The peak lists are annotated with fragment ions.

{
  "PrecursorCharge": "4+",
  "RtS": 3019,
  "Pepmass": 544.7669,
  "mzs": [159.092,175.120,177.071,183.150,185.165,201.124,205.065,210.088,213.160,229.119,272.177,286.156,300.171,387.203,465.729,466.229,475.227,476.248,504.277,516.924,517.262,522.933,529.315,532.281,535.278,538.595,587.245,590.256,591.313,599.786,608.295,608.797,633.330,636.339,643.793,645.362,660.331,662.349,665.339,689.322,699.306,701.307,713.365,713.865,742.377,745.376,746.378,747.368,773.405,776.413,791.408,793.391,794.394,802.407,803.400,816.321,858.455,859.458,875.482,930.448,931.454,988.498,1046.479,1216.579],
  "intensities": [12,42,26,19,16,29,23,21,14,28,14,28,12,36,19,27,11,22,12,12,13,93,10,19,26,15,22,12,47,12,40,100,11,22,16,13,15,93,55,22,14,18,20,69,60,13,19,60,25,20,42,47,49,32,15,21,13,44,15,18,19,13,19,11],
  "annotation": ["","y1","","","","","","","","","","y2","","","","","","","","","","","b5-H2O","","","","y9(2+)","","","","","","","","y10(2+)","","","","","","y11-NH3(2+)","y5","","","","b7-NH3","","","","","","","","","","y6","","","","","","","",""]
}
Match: KLGFTQSQIDEIDHDYE(-18.01)R
How sure: very weak, 20%
Other possibilities: KLGFTQSQIDEIDHD(-18.01)YER (very weak, 20%)
Positional isomers that this scan does not fully resolve.
Neutral mass: 2175.038 Da

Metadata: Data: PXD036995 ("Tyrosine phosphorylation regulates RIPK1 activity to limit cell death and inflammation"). The specimen is from Homo sapiens. The digestion used trypsin. Acquired on Orbitrap Fusion with HCD.